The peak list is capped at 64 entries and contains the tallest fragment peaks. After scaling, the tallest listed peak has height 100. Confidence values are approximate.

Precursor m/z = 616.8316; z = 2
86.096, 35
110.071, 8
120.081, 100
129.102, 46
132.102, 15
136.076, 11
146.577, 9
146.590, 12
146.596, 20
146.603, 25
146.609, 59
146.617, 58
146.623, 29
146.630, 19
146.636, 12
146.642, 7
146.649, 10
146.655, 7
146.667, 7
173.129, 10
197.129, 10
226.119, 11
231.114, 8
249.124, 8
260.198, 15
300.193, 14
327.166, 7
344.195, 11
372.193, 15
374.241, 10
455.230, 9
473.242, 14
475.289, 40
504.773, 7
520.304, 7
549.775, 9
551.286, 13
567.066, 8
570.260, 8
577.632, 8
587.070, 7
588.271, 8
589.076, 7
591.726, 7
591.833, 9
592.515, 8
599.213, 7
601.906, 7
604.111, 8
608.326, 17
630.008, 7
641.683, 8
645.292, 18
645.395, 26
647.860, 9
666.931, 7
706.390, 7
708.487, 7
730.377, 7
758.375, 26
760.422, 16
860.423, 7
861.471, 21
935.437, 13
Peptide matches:
1. (pyro)-QLFTDGITNKL | very strong, 99%
Modified residues: cyclisation to pyroglutamate on the N-terminus | Share of listed intensity explained: 44% | Bond coverage: 9 of 10 | From protein: Ethanolamine kinase 1 (ETNK1, Q9HBU6) | Position in protein: 141-151 | Precursor neutral mass: 1231.649 Da | Residues the ladder does not order: Q1-L2
Fragment matches:
- imm L/I, 86.096
- imm F, 120.081
- y1, 132.102
- a2, 197.129
- int FT-H2O, 231.114
- int FT, 249.124
- y2, 260.198
- a3, 344.195
- b3, 372.193
- y3, 374.241
- b4-H2O, 455.230
- b4, 473.242
- y4, 475.289
- y9(2+), 504.773
- b10(2+), 551.286
- b5-H2O, 570.260
- b5, 588.271
- b6, 645.292
- y6, 645.395
- a7, 730.377
- b7, 758.375
- y7, 760.422
- y8, 861.471

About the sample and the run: Source organism: Homo sapiens. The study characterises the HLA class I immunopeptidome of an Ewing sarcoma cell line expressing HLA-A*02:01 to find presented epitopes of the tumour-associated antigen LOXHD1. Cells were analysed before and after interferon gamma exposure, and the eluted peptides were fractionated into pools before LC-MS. Recorded for this sample: run type: fraction series; strain: SK-N-MC expressing HLA-A*02:01; material: cells; health: Ewing sarcoma; treatment: interferon gamma; dose: 100 IU/mL; time: 24 h; extract: HLA class I peptides (bb7.2 immunoprecipitation); fraction: 4. Digestion protocol: none (no protease). Measured on Orbitrap Fusion (HCD).